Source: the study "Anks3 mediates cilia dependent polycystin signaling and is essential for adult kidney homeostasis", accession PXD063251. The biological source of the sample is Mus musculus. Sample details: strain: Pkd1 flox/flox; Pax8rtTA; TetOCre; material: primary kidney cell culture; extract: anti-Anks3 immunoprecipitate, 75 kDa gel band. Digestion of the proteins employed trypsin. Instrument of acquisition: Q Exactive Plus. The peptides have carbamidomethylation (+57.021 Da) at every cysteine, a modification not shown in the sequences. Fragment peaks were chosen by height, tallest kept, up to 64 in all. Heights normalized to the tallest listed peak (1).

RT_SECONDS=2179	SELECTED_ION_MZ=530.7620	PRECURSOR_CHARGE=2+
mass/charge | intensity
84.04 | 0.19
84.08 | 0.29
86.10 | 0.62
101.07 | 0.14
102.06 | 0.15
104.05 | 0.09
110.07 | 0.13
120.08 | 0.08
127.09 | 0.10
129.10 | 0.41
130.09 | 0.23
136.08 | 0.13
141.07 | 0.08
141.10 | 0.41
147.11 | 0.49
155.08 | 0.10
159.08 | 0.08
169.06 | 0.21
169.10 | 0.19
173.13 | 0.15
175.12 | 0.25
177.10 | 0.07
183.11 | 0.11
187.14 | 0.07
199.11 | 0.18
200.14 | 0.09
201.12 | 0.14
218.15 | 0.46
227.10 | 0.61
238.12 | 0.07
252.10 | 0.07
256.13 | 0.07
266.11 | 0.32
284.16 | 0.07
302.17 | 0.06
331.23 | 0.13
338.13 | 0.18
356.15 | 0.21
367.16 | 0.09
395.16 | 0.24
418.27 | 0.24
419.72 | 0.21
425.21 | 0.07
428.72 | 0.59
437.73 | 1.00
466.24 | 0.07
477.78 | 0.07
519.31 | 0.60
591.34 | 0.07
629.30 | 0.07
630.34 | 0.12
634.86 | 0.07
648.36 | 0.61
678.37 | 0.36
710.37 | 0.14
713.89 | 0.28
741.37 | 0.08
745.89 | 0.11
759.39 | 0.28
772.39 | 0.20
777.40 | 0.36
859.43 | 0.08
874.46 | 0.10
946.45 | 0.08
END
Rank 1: EGPEETSLAK
Match probability: 99%
Also possible: none found
Precursor error: +1.0 ppm
Matched intensity: 71%
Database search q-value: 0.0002
Source protein: Protein FAM83H (Fam83h, Q148V8)
Organism: Mus musculus
Neutral mass: 1059.509 Da
Peak assignments:
imm(E-H2O)	84.04
imm(K-NH3)	84.08
imm(L/I)	86.10
a1	102.06
int. GP-CO	127.09
y1-H2O	129.10
y1-NH3	130.09
y1	147.11
int. GP	155.08
a2	159.08
b2-H2O	169.06
int. PE-CO	199.11
y2-H2O	200.14
y2-NH3	201.12
y2	218.15
int. PE	227.10
a3	256.13
b3-H2O	266.11
int. TSL-H2O	284.16
int. TSL	302.17
y3	331.23
int. PEE-H2O	338.13
int. PEE	356.15
b4-H2O	395.16
y4	418.27
y8-H2O²⁺	428.72
y8²⁺	437.73
y9²⁺	466.24
y5	519.31
y6-H2O	630.34
y6	648.36
y7-H2O	759.39
y7	777.40
y8	874.46